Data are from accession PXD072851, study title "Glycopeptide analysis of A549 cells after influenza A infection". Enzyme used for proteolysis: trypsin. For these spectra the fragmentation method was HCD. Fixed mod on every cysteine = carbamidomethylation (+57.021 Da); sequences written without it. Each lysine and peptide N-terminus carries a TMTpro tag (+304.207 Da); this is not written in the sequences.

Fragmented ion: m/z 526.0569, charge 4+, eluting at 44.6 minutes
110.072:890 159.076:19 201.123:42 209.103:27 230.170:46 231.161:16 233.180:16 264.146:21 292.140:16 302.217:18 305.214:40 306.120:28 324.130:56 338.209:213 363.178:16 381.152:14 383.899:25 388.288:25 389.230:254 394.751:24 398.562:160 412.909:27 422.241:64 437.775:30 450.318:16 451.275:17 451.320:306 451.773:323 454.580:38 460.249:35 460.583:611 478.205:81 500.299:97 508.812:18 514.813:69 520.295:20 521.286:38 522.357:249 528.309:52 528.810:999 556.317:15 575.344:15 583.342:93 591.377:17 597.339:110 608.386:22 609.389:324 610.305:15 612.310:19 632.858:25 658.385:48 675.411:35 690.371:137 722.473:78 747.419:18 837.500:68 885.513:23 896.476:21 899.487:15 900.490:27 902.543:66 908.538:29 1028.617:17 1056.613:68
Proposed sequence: RVDINPGHADLSAK
Probability correct: 0.50
Other contenders: RVDLNPGHADLSAK, 0.45
The sequence fits with Ile and with Leu.
Precursor neutral mass: 2100.198 Da
Fragment assignments under the best match:
mz,ion
110.072,Imm-H
159.076,int SA
201.123,int LS
209.103,int HA
231.161,b1++
292.140,int PGH
305.214,whole tag
324.130,int HAD
338.209,b3++
363.178,int PGHA
381.152,int GHAD
394.751,b4++
398.562,b8+++
422.241,b9+++
451.320,y1
451.773,b5++
460.583,b10+++
478.205,int PGHAD
500.299,b6++
520.295,b7-NH3++
522.357,y2
528.810,b7++
591.377,y3-H2O
597.339,b8++
609.389,y3
632.858,b9++
658.385,b3-NH3
675.411,b3
690.371,b10++
722.473,y4
837.500,y5
885.513,b5-NH3
902.543,b5
908.538,y6
1028.617,a7
1056.613,b7